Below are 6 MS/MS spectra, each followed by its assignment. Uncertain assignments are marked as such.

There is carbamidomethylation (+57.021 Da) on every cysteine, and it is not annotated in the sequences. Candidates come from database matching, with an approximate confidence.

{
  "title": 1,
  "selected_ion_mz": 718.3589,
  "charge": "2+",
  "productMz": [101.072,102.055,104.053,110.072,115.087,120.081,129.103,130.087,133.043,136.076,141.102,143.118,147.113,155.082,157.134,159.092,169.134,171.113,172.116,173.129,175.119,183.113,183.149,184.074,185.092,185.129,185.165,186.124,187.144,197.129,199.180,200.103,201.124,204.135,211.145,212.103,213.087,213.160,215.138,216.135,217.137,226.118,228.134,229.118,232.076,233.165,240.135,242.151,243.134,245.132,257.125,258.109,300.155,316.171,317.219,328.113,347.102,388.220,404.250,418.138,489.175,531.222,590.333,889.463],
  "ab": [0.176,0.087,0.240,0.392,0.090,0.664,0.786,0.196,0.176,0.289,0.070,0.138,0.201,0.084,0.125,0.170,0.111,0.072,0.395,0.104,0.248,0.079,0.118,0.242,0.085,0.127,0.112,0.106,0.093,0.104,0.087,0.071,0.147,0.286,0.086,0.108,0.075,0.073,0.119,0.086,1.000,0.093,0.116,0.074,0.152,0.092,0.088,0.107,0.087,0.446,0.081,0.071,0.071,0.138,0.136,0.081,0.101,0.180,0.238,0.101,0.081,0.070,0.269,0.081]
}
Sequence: MLACADAIWSIGK
Reliability: confident
Close rivals: none
Fragment ions: 104.053: M immonium, 129.103: y1-H2O, 130.087: y1-NH3, 133.043: C(cam) immonium, 147.113: y1, 159.092: W immonium, 186.124: y2-H2O, 204.135: y2, 217.137: a2, 245.132: b2, 258.109: int. ADA, 300.155: int. DAI, 316.171: b3, 317.219: y3, 347.102: int. CAD, 404.250: y4, 418.138: int. ACAD, 590.333: y5

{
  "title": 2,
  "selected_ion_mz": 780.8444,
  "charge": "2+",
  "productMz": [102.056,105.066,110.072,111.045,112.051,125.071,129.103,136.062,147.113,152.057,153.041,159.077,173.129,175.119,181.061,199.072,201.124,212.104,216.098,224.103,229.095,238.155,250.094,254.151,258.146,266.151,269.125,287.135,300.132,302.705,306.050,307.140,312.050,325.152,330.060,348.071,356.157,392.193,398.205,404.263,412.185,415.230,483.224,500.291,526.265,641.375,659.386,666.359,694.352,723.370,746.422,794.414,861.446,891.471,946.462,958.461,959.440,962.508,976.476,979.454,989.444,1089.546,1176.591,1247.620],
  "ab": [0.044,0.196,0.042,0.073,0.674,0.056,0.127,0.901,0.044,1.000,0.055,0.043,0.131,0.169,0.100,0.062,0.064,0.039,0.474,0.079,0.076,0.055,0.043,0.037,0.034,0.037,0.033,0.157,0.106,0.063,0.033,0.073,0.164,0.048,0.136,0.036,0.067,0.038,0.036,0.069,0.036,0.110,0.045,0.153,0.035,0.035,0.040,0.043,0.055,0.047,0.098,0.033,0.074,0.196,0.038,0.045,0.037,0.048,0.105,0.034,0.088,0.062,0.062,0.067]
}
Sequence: SQASLDDSSS(+79.97)VTKR
Reliability: possible
Close rivals: SQASLDDSS(+79.97)SVTKR (unlikely); SQASLDDS(+79.97)SSVTKR (unlikely)
Fragment ions for the leading candidate: 175.119: y1, 199.072: b2-NH3, 216.098: b2, 269.125: b3-H2O, 287.135: b3, 356.157: b4-H2O, 404.263: y3, 659.386: y6-H3PO4, 746.422: y7-H3PO4, 861.446: y8-H3PO4, 976.476: y9-H3PO4, 1089.546: y10-H3PO4, 1176.591: y11-H3PO4, 1247.620: y12-H3PO4

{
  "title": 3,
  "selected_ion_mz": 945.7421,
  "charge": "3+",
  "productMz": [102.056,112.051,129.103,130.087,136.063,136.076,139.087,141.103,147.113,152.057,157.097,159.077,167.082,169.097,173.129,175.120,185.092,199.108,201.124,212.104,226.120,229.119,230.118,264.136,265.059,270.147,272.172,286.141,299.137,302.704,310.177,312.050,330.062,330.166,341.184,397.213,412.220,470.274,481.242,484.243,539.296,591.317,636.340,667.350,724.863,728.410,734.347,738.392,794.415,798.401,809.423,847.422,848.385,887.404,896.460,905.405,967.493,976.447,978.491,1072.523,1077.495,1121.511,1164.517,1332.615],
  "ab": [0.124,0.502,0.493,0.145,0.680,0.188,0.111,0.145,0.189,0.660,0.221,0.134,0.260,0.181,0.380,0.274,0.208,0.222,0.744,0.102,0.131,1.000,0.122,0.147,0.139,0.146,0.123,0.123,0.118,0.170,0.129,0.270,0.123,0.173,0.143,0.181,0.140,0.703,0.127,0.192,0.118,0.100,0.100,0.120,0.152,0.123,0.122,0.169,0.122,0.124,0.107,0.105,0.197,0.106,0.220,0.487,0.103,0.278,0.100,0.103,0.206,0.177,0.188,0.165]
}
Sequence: VETPS(+79.97)PSISRTST(+79.97)PASTAGGGSYSSYK
Reliability: possible
Close rivals: VETPS(+79.97)PSISRTS(+79.97)TPASTAGGGSYSSYK (unlikely); VETPS(+79.97)PSIS(+79.97)RTSTPASTAGGGSYSSYK (unlikely); VETPS(+79.97)PS(+79.97)ISRTSTPASTAGGGSYSSYK (unlikely)
Fragment ions for the leading candidate: 102.056: E immonium, 129.103: y1-H2O, 130.087: y1-NH3, 136.076: Y immonium, 147.113: y1, 199.108: y3²⁺, 201.124: a2, 229.119: b2, 310.177: y2, 330.166: b3, 397.213: y3, 484.243: y4, 734.347: y6, 848.385: y8, 887.404: y9-H2O, 905.405: y9, 976.447: y10, 1072.523: y22-H3PO4²⁺, 1077.495: y11, 1121.511: y22²⁺, 1164.517: y12, 1332.615: y14

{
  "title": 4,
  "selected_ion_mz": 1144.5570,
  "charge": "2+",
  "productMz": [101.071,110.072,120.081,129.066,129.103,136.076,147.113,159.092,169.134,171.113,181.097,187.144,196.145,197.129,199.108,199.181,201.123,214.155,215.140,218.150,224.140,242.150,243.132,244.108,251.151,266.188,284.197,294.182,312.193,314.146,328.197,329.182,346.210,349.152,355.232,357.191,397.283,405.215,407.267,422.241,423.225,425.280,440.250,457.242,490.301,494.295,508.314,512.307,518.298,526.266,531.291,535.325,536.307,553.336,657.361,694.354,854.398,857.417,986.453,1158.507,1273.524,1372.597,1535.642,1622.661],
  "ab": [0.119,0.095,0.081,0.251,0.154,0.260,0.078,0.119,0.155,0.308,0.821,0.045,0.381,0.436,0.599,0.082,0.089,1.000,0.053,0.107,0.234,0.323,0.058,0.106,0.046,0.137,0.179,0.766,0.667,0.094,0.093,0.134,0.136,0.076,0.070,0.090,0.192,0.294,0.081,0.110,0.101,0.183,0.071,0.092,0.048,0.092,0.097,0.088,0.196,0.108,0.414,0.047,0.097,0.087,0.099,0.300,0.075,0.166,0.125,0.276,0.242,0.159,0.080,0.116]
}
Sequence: QIPTILSYVDGDEYYGQQAK
Reliability: confident
Close rivals: none
Fragment ions: 101.071: a1, 129.103: y1-H2O, 136.076: Y immonium, 147.113: y1, 201.123: y2-NH3, 214.155: a2, 218.150: y2, 224.140: b2-H2O, 242.150: b2, 294.182: int. IPT-H2O, 312.193: int. IPT, 314.146: int. GQQ, 328.197: y3-H2O, 329.182: y3-NH3, 346.210: y3, 349.152: int. YGQ, 422.241: b4-H2O, 423.225: b4-NH3, 440.250: b4, 457.242: y4-NH3, 512.307: int. PTILS, 531.291: y5, 535.325: b5-H2O, 536.307: b5-NH3, 553.336: b5, 694.354: y6, 857.417: y7, 986.453: y8, 1158.507: y10, 1273.524: y11, 1372.597: y12, 1535.642: y13

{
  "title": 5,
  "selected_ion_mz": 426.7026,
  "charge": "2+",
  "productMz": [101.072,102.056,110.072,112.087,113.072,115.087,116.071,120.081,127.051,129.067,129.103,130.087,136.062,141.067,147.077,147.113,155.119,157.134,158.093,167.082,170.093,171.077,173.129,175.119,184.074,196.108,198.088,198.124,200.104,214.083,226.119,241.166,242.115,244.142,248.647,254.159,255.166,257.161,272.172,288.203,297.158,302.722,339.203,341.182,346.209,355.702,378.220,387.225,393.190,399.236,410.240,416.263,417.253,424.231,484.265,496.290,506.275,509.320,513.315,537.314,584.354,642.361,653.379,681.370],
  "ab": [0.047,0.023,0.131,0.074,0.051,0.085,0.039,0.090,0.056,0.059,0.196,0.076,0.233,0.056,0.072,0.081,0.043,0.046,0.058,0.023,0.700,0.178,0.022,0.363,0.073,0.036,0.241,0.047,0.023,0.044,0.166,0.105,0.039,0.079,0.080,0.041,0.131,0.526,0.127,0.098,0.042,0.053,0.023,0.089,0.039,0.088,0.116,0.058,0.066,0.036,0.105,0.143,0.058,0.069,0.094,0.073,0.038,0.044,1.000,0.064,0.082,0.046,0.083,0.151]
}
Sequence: TS(+79.97)APQLR
Reliability: probable
Close rivals: T(+79.97)SAPQLR (unlikely)
Fragment ions for the leading candidate: 101.072: Q immonium, 112.087: R-NH3 immonium, 158.093: y1-NH3, 171.077: b2-H3PO4, 175.119: y1, 242.115: b3-H3PO4, 248.647: y4-NH3²⁺, 257.161: y4²⁺, 288.203: y2, 297.158: int. APQ, 339.203: int. PQL, 399.236: y3-NH3, 410.240: int. APQL, 416.263: y3, 496.290: y4-NH3, 513.315: y4, 584.354: y5, 653.379: y6-H3PO4

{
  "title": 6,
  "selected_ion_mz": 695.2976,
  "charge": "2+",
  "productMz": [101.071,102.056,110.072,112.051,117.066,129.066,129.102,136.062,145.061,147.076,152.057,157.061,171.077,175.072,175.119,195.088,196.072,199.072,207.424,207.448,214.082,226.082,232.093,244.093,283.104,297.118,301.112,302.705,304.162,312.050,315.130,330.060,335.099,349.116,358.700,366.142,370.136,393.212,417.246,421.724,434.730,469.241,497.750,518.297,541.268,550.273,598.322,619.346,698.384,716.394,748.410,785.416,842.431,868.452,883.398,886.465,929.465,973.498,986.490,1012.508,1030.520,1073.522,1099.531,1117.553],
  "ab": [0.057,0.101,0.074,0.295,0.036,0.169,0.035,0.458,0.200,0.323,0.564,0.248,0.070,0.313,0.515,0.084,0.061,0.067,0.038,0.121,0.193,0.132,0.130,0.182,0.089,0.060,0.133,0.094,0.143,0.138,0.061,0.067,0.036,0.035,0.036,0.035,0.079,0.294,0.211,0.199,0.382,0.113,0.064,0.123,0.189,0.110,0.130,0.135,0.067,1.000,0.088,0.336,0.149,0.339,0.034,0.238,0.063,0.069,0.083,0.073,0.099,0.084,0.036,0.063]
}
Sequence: SSSGSTS(+79.97)PTTLER
Reliability: confident
Close rivals: none
Fragment ions: 102.056: E immonium, 117.066: int. SG-CO, 145.061: int. SG, 147.076: a2, 157.061: b2-H2O, 175.072: b2, 175.119: y1, 214.082: int. SSG-H2O, 232.093: int. SSG, 244.093: b3-H2O, 301.112: b4-H2O, 304.162: y2, 358.700: y6²⁺, 393.212: y7-H3PO4²⁺, 417.246: y3, 518.297: y4, 619.346: y5, 698.384: y6-H2O, 716.394: y6, 785.416: y7-H3PO4, 883.398: y7, 886.465: y8-H3PO4, 973.498: y9-H3PO4, 1030.520: y10-H3PO4, 1117.553: y11-H3PO4

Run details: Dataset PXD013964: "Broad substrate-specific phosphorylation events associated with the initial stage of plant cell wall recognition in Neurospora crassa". The sample is from Neurospora crassa. The peptides result from digestion with trypsin. Spectra from Q Exactive.